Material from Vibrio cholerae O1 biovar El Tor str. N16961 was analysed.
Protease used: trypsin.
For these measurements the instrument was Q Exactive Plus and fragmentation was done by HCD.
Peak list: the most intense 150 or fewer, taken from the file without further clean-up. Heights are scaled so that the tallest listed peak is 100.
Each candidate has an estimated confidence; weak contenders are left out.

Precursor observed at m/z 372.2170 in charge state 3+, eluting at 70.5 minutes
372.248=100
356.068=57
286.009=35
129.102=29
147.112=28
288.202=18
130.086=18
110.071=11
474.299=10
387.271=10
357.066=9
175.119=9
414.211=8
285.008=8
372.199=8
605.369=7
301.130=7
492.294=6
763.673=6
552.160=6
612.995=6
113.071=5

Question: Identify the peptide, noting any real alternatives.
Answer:
- YHLQVSVLR - 99%

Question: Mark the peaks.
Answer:
110.071: immonium H
175.119: y1
288.202: y2
301.130: b2
387.271: y3
414.211: b3
474.299: y4

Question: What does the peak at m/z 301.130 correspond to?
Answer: m/z 301.130: b2, the first 2 residues (YH), charge 1+.

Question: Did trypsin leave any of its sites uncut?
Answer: There are none.

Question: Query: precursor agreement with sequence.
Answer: Calc. m/z 372.2171, error -0.3 ppm.

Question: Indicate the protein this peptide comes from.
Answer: Na(+)-translocating NADH-quinone reductase subunit A (nqrA, Q9KPS1), residues 319 to 327.